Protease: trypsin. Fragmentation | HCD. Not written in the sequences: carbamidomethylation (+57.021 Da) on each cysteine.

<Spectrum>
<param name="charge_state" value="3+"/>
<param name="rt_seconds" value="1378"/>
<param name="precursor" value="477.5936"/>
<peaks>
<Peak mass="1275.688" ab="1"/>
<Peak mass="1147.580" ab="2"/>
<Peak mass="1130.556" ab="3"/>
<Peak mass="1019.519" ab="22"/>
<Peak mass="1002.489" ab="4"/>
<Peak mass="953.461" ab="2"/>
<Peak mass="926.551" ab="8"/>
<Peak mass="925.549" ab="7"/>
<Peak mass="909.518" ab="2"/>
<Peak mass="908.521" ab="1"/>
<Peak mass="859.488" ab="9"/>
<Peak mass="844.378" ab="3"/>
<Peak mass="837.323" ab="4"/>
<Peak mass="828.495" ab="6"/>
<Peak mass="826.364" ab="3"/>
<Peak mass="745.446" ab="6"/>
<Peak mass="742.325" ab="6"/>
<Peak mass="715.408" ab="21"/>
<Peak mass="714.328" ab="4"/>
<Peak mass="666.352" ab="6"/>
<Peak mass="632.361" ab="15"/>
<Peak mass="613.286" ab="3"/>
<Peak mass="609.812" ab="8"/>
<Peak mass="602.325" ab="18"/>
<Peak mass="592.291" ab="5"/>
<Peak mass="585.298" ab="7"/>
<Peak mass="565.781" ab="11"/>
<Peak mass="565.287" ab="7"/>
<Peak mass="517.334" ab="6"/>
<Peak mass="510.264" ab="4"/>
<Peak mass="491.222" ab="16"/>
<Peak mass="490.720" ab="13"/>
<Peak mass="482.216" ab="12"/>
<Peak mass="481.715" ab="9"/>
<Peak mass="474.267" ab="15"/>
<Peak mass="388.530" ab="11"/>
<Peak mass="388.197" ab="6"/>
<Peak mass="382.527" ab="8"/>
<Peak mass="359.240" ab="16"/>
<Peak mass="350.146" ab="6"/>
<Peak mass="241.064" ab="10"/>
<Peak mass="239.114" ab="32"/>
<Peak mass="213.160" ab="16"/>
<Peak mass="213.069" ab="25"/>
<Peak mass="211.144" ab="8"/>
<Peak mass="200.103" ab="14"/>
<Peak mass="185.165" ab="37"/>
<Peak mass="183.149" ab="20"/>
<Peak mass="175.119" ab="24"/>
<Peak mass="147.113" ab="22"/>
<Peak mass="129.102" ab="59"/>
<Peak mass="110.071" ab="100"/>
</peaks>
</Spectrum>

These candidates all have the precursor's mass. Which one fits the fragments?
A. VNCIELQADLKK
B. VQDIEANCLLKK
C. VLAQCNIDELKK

C. Series b and y, matched ions: 2 for A, 4 for B and 11 for C.

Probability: 99%
Ion assignments:
- 129.10: y1-H2O
- 185.17: a2
- 147.11: y1
- 1019.52: y8
- 213.16: b2
- 632.36: y5
- 565.78: y9-NH3^2
- 859.49: y7
- 609.81: y10^2
- 565.29: y9-H2O^2
- 517.33: y4
- 745.45: y6
- 666.35: y11^2
- 1002.49: y8-NH3
- 510.26: y8^2
- 1130.56: y9-NH3
- 1147.58: y9